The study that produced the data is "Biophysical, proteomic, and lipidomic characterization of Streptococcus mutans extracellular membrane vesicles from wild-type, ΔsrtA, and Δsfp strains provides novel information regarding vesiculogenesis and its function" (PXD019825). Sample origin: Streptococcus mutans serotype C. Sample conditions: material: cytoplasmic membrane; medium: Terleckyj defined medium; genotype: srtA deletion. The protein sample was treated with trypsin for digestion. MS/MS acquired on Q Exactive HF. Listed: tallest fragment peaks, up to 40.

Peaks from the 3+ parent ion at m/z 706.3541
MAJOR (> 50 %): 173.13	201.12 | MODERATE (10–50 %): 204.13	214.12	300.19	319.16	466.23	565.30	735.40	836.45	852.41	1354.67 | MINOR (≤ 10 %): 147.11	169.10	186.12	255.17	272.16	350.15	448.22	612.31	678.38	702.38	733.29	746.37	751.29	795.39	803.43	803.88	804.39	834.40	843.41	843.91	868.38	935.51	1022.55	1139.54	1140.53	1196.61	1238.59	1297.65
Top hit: SLVNPN[Deamidated]HGTSSSVTGLVFDGK (near certain)
Modifications: deamidation on N6 | Precursor error: -1.5 ppm | Explained intensity: 89% | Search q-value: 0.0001 | Protein match: Glucosyltransferase-SI (gtfC, P13470) | Taxon: Streptococcus mutans | Precursor neutral mass: 2116.040 Da | Order not fixed by the main ion series: S1-L2
Peak annotations:
| m/z | ion |
|---|---|
| 147.11 | y1 |
| 204.13 | y2 |
| 319.16 | y3 |
| 466.23 | y4 |
| 565.30 | y5 |
| 678.38 | y6 |
| 735.40 | y7 |
| 836.45 | y8 |
| 935.51 | y9 |
| 1022.55 | y10 |
| 1196.61 | y12 |
| 1297.65 | y13 |
| 1354.67 | y14 |
| 746.37 | y15²⁺ |
| 803.88 | y16²⁺ |
| 852.41 | y17²⁺ |
| 201.12 | b2 |
| 300.19 | b3 |
| 186.12 | y2-H2O |
| 448.22 | y4-H2O |
| 843.41 | y17-H2O²⁺ |
| 173.13 | a2 |
| 214.12 | internal VN |
| 272.16 | internal TGL |
| 350.15 | internal PN[Deamidated]H |
| 804.39 | y16²⁺ iso1 |
| 843.91 | y17-H2O²⁺ iso1 |